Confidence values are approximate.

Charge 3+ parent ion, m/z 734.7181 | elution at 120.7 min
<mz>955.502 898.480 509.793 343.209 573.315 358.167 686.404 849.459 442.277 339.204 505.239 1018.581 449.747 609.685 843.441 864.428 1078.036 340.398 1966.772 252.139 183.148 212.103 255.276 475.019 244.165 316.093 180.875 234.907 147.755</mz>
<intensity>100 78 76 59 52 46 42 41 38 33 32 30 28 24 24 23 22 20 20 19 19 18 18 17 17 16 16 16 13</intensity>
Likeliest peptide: ASQAFPLQFGSLGPDLMVPAR
Reliability: 90%
Modified residues: none
Chemical formula: C100H156N26O28S
Theoretical neutral mass: 2201.1303 Da
Share of listed intensity explained: 60%
Bond coverage: 9 of 20
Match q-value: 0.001
Observed mass: 2201.132 Da
Stretches of unproven order: A1-A4, P6-Q8, F9-L12, P14-D15, P19-R21
Peak annotations:
- y9, 955.502
- y8, 898.480
- y3, 343.209
- y5, 573.315
- b4, 358.167
- y6, 686.404
- y16^2+, 849.459
- y4, 442.277
- internal-PLQ, 339.204
- b5, 505.239
- y8^2+, 449.747
- b8, 843.441

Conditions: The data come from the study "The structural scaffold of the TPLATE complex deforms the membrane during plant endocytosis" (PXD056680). The specimen is from Arabidopsis thaliana. Digestion of the proteins employed trypsin.